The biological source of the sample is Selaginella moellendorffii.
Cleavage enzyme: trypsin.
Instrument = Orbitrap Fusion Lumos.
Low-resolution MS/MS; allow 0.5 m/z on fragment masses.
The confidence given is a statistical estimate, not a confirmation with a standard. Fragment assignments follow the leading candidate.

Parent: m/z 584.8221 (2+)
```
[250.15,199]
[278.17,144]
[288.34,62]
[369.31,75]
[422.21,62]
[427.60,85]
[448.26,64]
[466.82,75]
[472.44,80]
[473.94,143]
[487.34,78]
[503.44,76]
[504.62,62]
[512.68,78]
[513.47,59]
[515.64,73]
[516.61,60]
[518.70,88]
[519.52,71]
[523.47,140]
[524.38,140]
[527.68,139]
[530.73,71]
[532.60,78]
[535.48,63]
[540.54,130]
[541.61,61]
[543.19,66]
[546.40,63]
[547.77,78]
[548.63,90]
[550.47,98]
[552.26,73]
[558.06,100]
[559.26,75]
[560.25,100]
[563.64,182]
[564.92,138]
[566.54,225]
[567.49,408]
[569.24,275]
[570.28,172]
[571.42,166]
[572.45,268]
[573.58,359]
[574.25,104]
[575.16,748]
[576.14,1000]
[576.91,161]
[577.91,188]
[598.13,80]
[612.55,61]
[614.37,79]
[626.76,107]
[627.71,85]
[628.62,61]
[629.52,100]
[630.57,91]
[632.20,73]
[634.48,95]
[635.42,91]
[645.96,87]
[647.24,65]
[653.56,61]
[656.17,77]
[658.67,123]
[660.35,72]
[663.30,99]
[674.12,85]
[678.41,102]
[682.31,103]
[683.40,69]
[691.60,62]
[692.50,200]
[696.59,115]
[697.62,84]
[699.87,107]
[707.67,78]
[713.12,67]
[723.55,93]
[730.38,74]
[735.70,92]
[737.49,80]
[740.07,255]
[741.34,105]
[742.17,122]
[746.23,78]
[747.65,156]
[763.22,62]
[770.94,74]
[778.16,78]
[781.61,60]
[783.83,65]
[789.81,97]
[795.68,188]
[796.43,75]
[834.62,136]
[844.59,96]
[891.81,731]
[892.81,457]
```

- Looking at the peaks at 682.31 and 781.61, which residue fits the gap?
  The difference is 99.30, which corresponds to valine (V), residue mass 99.07.

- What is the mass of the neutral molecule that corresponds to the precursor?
  Neutral mass = 2 × (m/z − 1.00728) = 1167.630 Da.

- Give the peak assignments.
  634.48: y6 | 747.65: y7 +L | 834.62: y8 +S | 891.81: y9 +G | 278.17: b2 +NY | 422.21: b4 +GS | 535.48: b5 +L | 682.31: b6 +F | 781.61: b7 +V | 250.15: a2 | 576.14: prec-H2O++ | 892.81: y9 iso1

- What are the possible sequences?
  1) NYGSLFVGAIK, probability 99%

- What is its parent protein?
  Protoporphyrinogen oxidase (SELMODRAFT_271323, D8S5L9), residues 196 to 206; number of other genes with the same peptide: 1.

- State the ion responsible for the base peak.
  Ion prec-H2O++ is the peak at m/z 576.14: the whole peptide after loss of water.

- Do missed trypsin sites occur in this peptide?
  Missed sites: 0.

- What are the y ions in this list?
  y6, y7, y8 and y9.